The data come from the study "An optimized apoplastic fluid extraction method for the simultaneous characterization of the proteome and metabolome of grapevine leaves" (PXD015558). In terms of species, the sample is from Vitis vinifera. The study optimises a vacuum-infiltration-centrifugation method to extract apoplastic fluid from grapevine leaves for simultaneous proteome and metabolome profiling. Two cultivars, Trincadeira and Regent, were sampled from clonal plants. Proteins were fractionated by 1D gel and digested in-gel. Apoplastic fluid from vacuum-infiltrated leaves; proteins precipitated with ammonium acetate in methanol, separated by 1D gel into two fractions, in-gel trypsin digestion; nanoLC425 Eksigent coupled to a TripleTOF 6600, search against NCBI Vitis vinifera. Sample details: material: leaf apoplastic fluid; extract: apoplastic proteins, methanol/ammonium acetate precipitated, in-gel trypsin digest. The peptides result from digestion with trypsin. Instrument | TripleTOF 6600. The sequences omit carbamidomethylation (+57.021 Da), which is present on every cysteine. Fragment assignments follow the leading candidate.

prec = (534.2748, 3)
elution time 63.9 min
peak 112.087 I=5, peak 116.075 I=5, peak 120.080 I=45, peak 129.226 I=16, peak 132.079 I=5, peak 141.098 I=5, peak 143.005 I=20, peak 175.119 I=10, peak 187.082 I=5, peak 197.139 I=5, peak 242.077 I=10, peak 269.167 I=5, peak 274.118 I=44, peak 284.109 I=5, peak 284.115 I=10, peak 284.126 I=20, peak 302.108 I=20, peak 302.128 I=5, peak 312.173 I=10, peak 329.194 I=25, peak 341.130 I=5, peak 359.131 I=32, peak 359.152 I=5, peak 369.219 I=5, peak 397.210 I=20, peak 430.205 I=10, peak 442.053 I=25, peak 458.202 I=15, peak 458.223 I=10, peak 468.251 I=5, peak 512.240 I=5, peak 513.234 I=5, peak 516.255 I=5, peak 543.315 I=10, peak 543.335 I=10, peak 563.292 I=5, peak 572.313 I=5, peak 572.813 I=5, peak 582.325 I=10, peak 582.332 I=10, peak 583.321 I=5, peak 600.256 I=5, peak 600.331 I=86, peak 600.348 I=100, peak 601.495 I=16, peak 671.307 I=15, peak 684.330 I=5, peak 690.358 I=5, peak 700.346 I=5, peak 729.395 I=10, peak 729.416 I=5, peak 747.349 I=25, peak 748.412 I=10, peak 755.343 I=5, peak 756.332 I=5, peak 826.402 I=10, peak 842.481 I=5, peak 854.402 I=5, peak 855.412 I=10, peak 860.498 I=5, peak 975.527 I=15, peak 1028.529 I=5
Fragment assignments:
112.09: R-17 immonium
120.08: F immonium
175.12: y1
274.12: a2
284.11: b2-18
284.13: internal-PAD
302.11: b2
312.17: y3-17
329.19: y3
341.13: b3-18
359.13: b3
369.22: internal-GTLP
397.21: internal-PADL
430.21: a4
458.20: b4
543.34: y5
572.31: y11(2+)
572.81: y11(2+) isotope
582.33: y6-18
583.32: y6-17
600.35: y6
729.40: y7-18
826.40: a8
842.48: y8-18
854.40: b8
860.50: y8
975.53: y9
Proposed peptides: {"DWGVPADLFGTLPGR": "99%"}
Mass error: -1.2 ppm
Bond coverage: 10 of 14
Neutral mass: 1599.803 Da